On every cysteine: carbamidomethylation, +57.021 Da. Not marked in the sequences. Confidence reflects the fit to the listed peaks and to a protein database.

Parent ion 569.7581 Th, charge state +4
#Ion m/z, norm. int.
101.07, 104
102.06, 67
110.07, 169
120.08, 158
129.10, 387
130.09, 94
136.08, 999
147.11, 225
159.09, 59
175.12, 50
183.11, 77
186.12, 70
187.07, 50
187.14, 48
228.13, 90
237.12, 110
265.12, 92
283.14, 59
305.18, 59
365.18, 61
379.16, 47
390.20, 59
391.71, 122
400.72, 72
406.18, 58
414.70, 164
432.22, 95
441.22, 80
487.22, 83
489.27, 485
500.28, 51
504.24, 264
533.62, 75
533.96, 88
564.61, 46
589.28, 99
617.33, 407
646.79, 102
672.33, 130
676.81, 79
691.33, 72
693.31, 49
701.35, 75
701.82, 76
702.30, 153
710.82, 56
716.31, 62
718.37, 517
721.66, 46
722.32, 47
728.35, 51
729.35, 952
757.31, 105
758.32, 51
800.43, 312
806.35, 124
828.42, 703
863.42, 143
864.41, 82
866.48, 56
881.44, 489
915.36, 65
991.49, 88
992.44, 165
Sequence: LNMHM[Oxidation]NVQN[Deamidated]GKWDSDPSGTK
Confidence: low, 50%
Not ruled out: LNM[Oxidation]HMNVQN[Deamidated]GKWDSDPSGTK (low, 45%)
Protein match: Amyloid-beta precursor protein (APP, P05067) | Position in protein: 41-60 | Measured neutral mass: 2275.003 Da
Fragment matches for the first candidate: 489.27 -> y5, 129.10 -> y1-H2O, 147.11 -> y1, 110.07 -> immonium H, 992.44 -> y9, 702.30 -> y13-NH3²⁺, 806.35 -> y8, 757.31 -> b6, 101.07 -> immonium Q, 646.79 -> y12²⁺, 589.28 -> y11²⁺, 130.09 -> y1-NH3, 228.13 -> b2, 701.82 -> y13-H2O²⁺, 691.33 -> y7, 305.18 -> y3, 159.09 -> immonium W, 710.82 -> y13²⁺, 693.31 -> b6-CH4SO, 379.16 -> b6²⁺, 721.66 -> y19³⁺

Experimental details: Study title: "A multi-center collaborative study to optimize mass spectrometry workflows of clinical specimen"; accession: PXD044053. Species of origin: Homo sapiens. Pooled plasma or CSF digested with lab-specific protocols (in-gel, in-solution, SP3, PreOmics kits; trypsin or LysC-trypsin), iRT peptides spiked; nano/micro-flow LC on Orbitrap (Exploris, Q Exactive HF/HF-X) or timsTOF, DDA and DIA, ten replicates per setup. Protein digestion was performed with trypsin. These are HCD spectra.